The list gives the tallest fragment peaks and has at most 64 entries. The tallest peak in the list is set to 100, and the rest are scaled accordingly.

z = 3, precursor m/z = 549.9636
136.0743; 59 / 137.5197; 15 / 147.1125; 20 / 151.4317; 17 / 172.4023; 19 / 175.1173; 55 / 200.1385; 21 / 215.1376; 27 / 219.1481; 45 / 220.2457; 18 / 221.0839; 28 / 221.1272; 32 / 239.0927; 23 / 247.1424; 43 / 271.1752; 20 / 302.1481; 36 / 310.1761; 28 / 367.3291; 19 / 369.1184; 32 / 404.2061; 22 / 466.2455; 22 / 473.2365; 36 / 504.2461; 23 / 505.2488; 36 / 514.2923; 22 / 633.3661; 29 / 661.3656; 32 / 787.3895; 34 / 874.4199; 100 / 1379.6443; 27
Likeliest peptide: VFLPGFLSSNLYYK [99%]
Modified residues: none
Theoretical neutral mass: 1646.8708 Da
Precursor error: -1.1 ppm
Cleavages seen: 8 of 13
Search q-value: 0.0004
Neutral mass: 1646.869 Da
Residues the ladder does not order: V1-F2, L3-G5, S9-L11
Peak identities:
y1 147.1125
y2 310.1761
y3 473.2365
y6 787.3895
y7 874.4199
b2 247.1424
b5 514.2923
b6 661.3656
a2 219.1481
int PGF 302.1481
imm Y 136.0743

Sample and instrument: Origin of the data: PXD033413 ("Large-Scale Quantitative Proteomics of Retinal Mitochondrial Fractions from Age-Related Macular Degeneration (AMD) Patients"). Sampled organism(s): Homo sapiens. Experimental condition: material: retinal pigment epithelium, organelle-enriched fraction; clinical group: early AMD (Minnesota Grading System stage 2). Proteins were proteolysed with trypsin. The measurements were made on Orbitrap Fusion Lumos.